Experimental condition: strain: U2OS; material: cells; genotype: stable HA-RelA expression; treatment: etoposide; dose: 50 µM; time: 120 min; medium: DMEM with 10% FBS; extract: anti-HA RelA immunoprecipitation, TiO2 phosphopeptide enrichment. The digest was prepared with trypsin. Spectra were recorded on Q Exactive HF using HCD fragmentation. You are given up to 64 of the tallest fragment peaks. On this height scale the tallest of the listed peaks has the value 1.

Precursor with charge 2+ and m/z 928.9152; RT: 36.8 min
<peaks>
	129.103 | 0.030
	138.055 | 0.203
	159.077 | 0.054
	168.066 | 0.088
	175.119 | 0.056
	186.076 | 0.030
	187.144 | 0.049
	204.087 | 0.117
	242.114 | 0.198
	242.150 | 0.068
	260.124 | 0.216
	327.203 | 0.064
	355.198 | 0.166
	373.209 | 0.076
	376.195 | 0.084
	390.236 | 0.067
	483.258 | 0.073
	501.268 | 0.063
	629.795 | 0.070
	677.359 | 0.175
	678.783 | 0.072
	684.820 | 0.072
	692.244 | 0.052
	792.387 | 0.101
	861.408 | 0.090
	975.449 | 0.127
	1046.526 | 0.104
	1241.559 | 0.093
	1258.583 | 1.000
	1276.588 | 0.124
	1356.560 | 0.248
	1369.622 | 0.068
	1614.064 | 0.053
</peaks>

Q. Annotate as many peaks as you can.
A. 175.119 = y1+ +R, 376.195 = y3+ +NS, 677.359 = y6+ +STL, 792.387 = y7+ +D, 1356.560 = y11+, 678.783 = y11++, 159.077 = b2+ +TG, 260.124 = b3+ +T, 373.209 = b4+ +L, 501.268 = b5+ +Q, 861.408 = y8-H3PO4+, 975.449 = y9-H3PO4+, 1258.583 = y11-H3PO4+, 629.795 = y11-H3PO4++, 242.114 = b3-H2O+, 355.198 = b4-H2O+, 483.258 = b5-H2O+, 242.150 = LQ internal

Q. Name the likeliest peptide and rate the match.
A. TGTLQPWNS(ph)DSTLNSR [0.99]

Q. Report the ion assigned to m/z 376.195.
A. mz=376.195; ion=y3+; description=the last 3 residues (NSR), charge 1+

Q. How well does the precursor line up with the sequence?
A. The error is +3.1 ppm, given a calculated m/z of 928.9124.

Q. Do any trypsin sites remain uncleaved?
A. No, none.

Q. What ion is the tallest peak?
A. Peak at m/z 1258.583, assigned y11-H3PO4+: the last 11 residues (PWNSDSTLNSR), charge 1+ after loss of phosphoric acid.